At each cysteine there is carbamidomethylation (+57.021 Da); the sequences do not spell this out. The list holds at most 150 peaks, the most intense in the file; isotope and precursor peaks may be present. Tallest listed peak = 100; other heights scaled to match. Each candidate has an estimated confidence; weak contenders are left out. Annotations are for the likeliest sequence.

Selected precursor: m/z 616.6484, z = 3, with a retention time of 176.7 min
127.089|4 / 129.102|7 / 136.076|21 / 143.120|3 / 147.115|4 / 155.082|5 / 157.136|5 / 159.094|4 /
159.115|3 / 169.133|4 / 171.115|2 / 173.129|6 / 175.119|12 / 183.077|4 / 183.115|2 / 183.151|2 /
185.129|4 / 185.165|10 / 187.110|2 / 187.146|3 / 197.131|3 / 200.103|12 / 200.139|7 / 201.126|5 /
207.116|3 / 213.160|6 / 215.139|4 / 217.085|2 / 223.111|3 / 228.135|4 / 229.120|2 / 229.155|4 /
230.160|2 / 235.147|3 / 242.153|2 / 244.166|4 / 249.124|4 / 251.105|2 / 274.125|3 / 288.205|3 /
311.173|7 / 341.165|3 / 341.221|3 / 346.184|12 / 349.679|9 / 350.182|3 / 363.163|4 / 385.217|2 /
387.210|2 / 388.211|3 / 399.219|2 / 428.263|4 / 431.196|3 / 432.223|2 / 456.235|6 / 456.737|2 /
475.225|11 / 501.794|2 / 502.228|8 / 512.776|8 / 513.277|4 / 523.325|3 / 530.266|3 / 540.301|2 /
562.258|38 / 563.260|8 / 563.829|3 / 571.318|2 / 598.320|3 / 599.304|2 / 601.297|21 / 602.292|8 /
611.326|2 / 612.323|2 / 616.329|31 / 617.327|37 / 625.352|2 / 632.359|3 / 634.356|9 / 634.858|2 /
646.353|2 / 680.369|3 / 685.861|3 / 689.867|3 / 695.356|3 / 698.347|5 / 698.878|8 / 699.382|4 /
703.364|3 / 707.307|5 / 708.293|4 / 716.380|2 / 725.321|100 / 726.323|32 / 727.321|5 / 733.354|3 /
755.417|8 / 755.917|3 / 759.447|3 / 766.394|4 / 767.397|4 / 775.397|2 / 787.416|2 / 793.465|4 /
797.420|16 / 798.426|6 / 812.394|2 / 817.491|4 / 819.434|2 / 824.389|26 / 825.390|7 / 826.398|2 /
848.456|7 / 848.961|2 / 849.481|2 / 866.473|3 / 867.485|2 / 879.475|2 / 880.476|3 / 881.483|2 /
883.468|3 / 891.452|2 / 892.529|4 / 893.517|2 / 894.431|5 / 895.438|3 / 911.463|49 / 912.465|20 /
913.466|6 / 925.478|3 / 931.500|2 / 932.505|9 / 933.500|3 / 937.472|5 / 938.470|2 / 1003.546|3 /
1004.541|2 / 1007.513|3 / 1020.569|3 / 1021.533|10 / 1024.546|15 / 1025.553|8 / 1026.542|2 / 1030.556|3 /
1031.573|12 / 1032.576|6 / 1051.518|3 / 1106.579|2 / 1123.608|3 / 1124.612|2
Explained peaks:
725.321 → y6
911.463 → b9
562.258 → y5
726.323 → y6 iso1
824.389 → y7
601.297 → b6
136.076 → Y immonium
912.465 → b9 iso1
797.420 → b8
1024.546 → b10
346.184 → y3
175.119 → y1
475.225 → y4
185.165 → internal LV-CO
563.260 → y5 iso1
502.228 → internal PGFEA
1025.553 → b10 iso1
825.390 → y7 iso1
311.173 → internal PVN
200.139 → internal NL-CO
913.466 → b9 iso2
213.160 → internal LV
798.426 → b8 iso1
707.307 → y6-H2O
894.431 → b9-NH3
727.321 → y6 iso2
937.472 → y8
698.347 → b7
155.082 → internal PG
708.293 → y6-NH3
363.163 → y6²⁺
228.135 → internal NL
169.133 → a2
197.131 → b2
1007.513 → b10-NH3
895.438 → b9-NH3 iso1
883.468 → a9
1051.518 → y9
523.325 → internal PVNLV
1123.608 → b11
530.266 → b5
1124.612 → b11 iso1
826.398 → y7 iso2
938.470 → y8 iso1
1106.579 → b11-NH3
Best hit: VPGFEAPVNLVYSEGNR (prob. 98%)
Modifications: none
Precursor error: +1.1 ppm
Matched intensity: 54%
Bonds covered: 12 of 16
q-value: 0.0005
Measured neutral mass: 1846.923 Da
Cleavage: one end was not made by the enzyme

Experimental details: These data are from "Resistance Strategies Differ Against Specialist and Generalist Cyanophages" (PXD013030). Conditions of this sample: organism: Synechococcus; treatment: cyanophage infection. Enzyme used for proteolysis: trypsin. For these measurements the instrument was Q Exactive and fragmentation was done by HCD.